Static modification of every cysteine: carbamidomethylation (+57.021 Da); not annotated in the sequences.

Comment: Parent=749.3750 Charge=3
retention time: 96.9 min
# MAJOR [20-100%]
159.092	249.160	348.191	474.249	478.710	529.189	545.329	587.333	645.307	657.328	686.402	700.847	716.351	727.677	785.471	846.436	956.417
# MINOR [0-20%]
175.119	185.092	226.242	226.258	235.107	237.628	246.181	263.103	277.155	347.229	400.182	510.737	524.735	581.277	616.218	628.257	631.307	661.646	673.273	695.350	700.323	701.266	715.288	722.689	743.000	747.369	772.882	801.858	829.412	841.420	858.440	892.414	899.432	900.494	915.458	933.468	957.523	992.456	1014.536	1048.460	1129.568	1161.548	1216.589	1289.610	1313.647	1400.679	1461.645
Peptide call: YIAVGNEVSPSN(deam)GGDVVLPAMR [secure]
Mods: deamidation on N12; Theoretical neutral mass: 2245.1049 Da; Explained intensity: 57%; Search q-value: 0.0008; Order taken from the database: Y1-I2, V4-E7, P19-M21
Interpreted peaks:
175.119: y(1)
185.092: internal-SP
237.628: y(4)++
249.160: a(2)
277.155: b(2)
348.191: b(3)
400.182: internal-VGNE
474.249: y(4)
529.189: internal-PSN(deam)GGD
587.333: y(5)
657.328: y(13)++
686.402: y(6)
700.847: y(14)++
747.369: b(7)
785.471: y(7)
829.412: b(8)-NH3
846.436: b(8)
900.494: y(8)
915.458: b(9)-H2O
933.468: b(9)
957.523: y(9)
1014.536: y(10)
1129.568: y(11)
1216.589: y(12)
1289.610: b(13)
1313.647: y(13)
1400.679: y(14)
1461.645: b(15)

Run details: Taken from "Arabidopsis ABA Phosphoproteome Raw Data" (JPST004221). The specimen is from Arabidopsis thaliana. Peptides were generated by digestion with trypsin. MS2 spectra: HCD, acquired on Q Exactive.